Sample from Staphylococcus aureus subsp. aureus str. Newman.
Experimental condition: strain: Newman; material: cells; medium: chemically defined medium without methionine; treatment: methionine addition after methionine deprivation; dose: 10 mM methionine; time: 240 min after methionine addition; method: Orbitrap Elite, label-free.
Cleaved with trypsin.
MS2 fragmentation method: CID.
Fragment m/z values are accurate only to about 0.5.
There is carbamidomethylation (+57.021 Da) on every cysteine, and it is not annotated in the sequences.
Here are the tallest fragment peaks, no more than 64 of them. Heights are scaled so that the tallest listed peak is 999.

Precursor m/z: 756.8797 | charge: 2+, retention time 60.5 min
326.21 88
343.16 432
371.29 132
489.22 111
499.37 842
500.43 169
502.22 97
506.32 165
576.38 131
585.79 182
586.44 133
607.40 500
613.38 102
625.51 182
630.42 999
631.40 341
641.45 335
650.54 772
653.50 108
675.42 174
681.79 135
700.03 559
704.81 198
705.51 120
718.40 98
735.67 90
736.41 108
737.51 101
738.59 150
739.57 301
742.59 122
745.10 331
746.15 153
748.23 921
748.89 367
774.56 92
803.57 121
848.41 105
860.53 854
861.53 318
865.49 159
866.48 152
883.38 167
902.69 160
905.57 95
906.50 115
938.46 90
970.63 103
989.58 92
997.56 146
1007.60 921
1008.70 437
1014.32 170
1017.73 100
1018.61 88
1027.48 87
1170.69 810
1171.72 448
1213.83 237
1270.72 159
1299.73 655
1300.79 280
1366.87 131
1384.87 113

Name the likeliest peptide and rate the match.
NVEYFTEMPVRK
How sure: firm
Alternative assignments: none

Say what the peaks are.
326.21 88 b3-NH3
343.16 432 b3
371.29 132 ?
489.22 111 b4-NH3
499.37 842 y4
500.43 169 y4 iso1
502.22 97 ?
506.32 165 b4
576.38 131 ?
585.79 182 y9^2
586.44 133 ?
607.40 500 ?
613.38 102 y5-NH3
625.51 182 ?
630.42 999 y5
631.40 341 y5 iso1
641.45 335 ?
650.54 772 y10^2
653.50 108 ?
675.42 174 ?
681.79 135 ?
700.03 559 y11^2
704.81 198 ?
705.51 120 ?
718.40 98 ?
735.67 90 ?
736.41 108 b6-H2O
737.51 101 ?
738.59 150 ?
739.57 301 ?
742.59 122 ?
745.10 331 ?
746.15 153 ?
748.23 921 parent-H2O^2
748.89 367 ?
774.56 92 ?
803.57 121 ?
848.41 105 ?
860.53 854 y7
861.53 318 y7 iso1
865.49 159 b7-H2O
866.48 152 ?
883.38 167 b7
902.69 160 ?
905.57 95 ?
906.50 115 ?
938.46 90 ?
970.63 103 ?
989.58 92 y8-H2O
997.56 146 ?
1007.60 921 y8
1008.70 437 y8 iso1
1014.32 170 ?
1017.73 100 ?
1018.61 88 ?
1027.48 87 ?
1170.69 810 y9
1171.72 448 y9 iso1
1213.83 237 ?
1270.72 159 ?
1299.73 655 y10
1300.79 280 y10 iso1
1366.87 131 ?
1384.87 113 ?

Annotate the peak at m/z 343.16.
At m/z 343.16 the ion is b3, which denotes the first 3 residues (NVE), charge 1+.

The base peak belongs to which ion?
Ion y5 is the peak at m/z 630.42: the last 5 residues (MPVRK), charge 1+.

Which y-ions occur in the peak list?
y4, y5, y7, y8, y9, y10 and y11.